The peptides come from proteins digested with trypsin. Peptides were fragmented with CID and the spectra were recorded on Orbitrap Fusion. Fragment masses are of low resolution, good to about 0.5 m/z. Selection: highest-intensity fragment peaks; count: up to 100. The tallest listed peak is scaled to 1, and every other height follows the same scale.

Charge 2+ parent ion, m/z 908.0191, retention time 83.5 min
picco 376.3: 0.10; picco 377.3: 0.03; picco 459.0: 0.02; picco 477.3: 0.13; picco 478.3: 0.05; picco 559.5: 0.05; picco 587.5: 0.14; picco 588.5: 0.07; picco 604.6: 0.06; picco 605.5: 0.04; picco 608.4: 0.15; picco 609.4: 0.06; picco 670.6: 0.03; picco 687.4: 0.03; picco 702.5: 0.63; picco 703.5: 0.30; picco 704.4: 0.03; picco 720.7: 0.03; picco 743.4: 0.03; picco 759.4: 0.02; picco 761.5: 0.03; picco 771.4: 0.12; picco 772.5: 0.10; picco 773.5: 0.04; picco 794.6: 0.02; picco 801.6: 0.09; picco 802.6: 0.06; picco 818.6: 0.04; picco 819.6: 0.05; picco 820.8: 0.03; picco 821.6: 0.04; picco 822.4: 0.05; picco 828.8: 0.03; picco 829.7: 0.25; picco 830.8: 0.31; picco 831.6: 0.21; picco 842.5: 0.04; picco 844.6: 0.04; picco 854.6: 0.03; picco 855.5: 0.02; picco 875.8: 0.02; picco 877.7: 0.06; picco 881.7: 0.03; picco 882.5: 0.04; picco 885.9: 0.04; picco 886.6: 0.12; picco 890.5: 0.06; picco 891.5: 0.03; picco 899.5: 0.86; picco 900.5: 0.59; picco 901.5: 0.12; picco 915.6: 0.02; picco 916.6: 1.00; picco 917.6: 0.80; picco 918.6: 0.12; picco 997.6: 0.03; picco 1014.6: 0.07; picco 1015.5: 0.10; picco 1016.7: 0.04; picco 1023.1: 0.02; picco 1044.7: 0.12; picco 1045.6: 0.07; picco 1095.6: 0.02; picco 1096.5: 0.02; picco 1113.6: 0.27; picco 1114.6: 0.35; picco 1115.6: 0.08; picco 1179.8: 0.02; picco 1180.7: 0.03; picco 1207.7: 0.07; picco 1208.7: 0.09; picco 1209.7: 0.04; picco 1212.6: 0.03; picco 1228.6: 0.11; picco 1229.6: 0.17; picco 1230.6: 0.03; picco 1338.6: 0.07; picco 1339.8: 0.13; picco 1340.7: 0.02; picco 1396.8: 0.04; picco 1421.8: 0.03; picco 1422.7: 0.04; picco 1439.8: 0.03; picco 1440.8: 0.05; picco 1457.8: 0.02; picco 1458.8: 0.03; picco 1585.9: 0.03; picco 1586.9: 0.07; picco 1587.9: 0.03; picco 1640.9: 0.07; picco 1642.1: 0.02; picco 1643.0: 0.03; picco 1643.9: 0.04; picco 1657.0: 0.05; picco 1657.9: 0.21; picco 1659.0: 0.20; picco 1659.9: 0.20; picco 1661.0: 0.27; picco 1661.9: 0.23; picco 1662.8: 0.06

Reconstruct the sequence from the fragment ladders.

From precursor m/z 908.0191 and charge 2+, the neutral mass comes to 1814.024 Da.

We read the y series from the C-terminus, starting from water plus a proton (19.018):
y1 376.3: +357.3 = K(+229.16)
y2 477.3: +101.0 = T
y3 608.4: +131.1 = M
y4 771.4: +163.0 = Y
y5 842.5: +71.1 = A
y6 899.5: +57.0 = G
y7 1014.6: +115.1 = D
y8 1113.6: +99.0 = V
y9 1228.6: +115.0 = D
Whole peptide (MH+) minus the last y ion: 586.4 = K(+229.16) with the terminal +229.16

b ions: N-terminus first, starting mass one proton (1.007):
b1 587.5: +586.5 = K(+229.16) with the terminal +229.16
b2 702.5: +115.0 = D
b3 801.6: +99.1 = V
b4 916.6: +115.0 = D
b? 1044.7: +128.1 = a gap that fits Q, or A + G (order open)
b? 1207.7: +163.0 = Y
b? 1439.8: +232.1 = a gap that fits M + T (order open)
Spacing between the final b ion and MH+ minus water: 357.2 = K(+229.16)

Matched peptide: [TMT6plex]-K[TMT6plex]DVDGAYMTK[TMT6plex]. Calculated mass: 1814.022 Da.

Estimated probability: 0.99
Fragment ions: 916.6 (b4); 899.5 (y6); 702.5 (b2); 900.5 (y6 13C); 703.5 (b2 13C); 1113.6 (y8); 608.4 (y3); 587.5 (b1); 477.3 (y2); 771.4 (y4); 1044.7 (b6); 1228.6 (y9); 376.3 (y1); 801.6 (b3); 1207.7 (b7); 1014.6 (y7); 1045.6 (b6 13C); 588.5 (b1 13C); 609.4 (y3 13C); 559.5 (a1); 478.3 (y2 13C); 882.5 (y6-NH3); 842.5 (y5); 1422.7 (b9-NH3); 377.3 (y1 13C); 1421.8 (b9-H2O); 1439.8 (b9); 997.6 (y7-NH3); 1096.5 (y8-NH3); 1095.6 (y8-H2O)